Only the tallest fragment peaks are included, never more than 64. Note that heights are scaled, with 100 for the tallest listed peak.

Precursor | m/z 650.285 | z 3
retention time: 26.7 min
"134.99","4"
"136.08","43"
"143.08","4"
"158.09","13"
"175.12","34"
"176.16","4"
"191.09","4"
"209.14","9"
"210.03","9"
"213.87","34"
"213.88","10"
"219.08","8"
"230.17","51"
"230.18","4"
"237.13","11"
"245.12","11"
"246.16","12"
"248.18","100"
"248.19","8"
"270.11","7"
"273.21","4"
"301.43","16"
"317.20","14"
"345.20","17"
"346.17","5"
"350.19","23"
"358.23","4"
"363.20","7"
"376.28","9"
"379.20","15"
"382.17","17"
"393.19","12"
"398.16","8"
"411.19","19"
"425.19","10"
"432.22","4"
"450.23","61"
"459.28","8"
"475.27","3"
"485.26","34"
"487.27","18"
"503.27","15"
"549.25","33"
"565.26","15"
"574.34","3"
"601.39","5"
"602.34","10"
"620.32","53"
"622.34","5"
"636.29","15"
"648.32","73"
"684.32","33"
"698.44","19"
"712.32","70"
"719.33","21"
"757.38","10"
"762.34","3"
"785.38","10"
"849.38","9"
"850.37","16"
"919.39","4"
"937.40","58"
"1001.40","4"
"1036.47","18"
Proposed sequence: [TMT6plex]-DM[Oxidation]GYHVSM[Oxidation]MADSTSR
How sure: leaning
Other candidates: [TMT6plex]-DM[Oxidation]GYHVSMM[Oxidation]ADSTSR - doubtful
The peaks do not settle the modification site.
Source protein: V-type proton ATPase catalytic subunit A (Atp6v1a, P50516); Protein positions: 339-353; Measured neutral mass: 1947.833 Da
Annotation, taking the likeliest candidate: 175.12 = y1 | 363.20 = y3 | 450.23 = y4 | 565.26 = y5 | 636.29 = y6 | 1001.40 = y9 | 345.20 = b1 | 549.25 = b3 | 712.32 = b4 | 849.38 = b5 | 425.19 = b5 2+ | 158.09 = y1-NH3 | 245.12 = y2-NH3 | 346.17 = y3-NH3 | 432.22 = y4-H2O | 850.37 = y8-CH4SO | 937.40 = y9-CH4SO | 1036.47 = y10-CH4SO | 485.26 = b3-CH4SO | 648.32 = b4-CH4SO | 785.38 = b5-CH4SO | 317.20 = a1 | 684.32 = a4 | 136.08 = imm(Y) | 230.17 = intact tag
Further peaks fit a co-eluting peptide: [TMT6plex]-SGEVPPQK[TMT6plex]/2 at m/z 650.39, with 376.28 = y1 | 503.27 = b3 | 601.39 = y3 | 602.34 = b4 | 698.44 = y4

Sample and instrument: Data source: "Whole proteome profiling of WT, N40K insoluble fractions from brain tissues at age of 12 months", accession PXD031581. The sample under study is from Mus musculus. Sample conditions: run type: fraction series; material: hippocampus; time: 12 months of age; extract: RIPA-insoluble fraction (8 M urea, 2% SDS); tmt mix: wild type and N40K transgenic; fraction: 35. Proteins were subjected to digestion with trypsin. Spectra from Q Exactive HF, fragmentation method HCD.